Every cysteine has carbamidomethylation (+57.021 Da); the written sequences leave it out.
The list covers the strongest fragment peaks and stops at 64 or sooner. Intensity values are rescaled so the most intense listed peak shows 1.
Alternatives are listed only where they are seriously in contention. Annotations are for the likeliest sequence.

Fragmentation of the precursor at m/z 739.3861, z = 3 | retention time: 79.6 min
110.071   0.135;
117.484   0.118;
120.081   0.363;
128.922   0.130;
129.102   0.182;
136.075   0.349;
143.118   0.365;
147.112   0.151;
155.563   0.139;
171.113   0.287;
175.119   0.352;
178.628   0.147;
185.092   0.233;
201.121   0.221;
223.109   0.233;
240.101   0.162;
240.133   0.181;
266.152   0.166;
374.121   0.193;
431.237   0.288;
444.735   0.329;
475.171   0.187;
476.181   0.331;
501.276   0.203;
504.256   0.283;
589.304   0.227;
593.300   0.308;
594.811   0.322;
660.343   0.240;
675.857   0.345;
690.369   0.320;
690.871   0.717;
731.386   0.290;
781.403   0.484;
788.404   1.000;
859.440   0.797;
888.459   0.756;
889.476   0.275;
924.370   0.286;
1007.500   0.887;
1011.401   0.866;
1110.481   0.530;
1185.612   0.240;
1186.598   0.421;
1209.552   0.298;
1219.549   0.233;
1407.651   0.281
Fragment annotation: 175.119 y1 +R; 431.237 y4 +GAQ; 589.304 y6 +SA; 660.343 y7 +A; 731.386 y8 +A; 788.404 y9 +G; 859.440 y10 +A; 888.459 b7; 240.101 b2-NH3; 136.075 imm Y
ID: QQVQQYLIEGAVAGAASAGAQR (probable, 90%)
Molecular formula: C94H154N30O32
Monoisotopic mass: 2215.1345 Da
Explained intensity: 28%
Bonds covered: 8 of 21
Taxon: Toxoplasma gondii

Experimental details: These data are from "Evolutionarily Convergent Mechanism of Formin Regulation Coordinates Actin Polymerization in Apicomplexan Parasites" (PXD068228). Organism: Toxoplasma gondii ME49. The sample: strain: ME49; extract: in-gel tryptic digest. Proteins were digested with trypsin. Which instrument? Orbitrap Eclipse.